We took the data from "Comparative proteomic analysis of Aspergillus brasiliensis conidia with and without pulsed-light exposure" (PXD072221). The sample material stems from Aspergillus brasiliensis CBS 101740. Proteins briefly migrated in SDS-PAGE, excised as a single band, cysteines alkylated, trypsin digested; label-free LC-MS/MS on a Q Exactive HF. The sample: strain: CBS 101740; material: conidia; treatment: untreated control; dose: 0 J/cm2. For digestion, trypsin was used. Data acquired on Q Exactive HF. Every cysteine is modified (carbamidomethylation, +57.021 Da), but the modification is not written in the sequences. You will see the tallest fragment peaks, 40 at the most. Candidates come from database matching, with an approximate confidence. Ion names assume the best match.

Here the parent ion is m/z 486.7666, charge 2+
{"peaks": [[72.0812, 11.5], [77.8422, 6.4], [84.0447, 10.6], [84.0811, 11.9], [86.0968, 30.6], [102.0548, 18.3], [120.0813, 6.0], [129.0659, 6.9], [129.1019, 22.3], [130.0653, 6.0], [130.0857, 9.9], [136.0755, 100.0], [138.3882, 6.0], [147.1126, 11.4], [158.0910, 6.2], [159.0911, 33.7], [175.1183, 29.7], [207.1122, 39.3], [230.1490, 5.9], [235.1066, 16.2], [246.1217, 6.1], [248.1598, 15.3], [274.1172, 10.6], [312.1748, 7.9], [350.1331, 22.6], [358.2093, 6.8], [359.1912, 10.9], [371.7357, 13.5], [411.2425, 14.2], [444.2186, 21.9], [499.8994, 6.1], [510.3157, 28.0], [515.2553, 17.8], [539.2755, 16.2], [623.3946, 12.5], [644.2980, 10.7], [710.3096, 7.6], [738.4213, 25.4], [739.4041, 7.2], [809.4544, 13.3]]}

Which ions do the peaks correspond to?
175.1183 = y1 +R; 312.1748 = y2 +H; 411.2425 = y3 +V; 510.3157 = y4 +V; 623.3946 = y5 +I; 738.4213 = y6 +D; 809.4544 = y7 +A; 235.1066 = b2 +YA; 350.1331 = b3 +D; 158.0910 = y1-NH3; 207.1122 = a2; 72.0812 = immonium V; 86.0968 = immonium L/I; 136.0755 = immonium Y

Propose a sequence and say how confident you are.
YADIVVHR
Certainty: very high
Probable second peptide in the scan: SRAEAESWYQTK [z=3] - 147.1126 = y1; 248.1598 = y2; 444.2186 = b4; 515.2553 = b5; 539.2755 = y4; 644.2980 = b6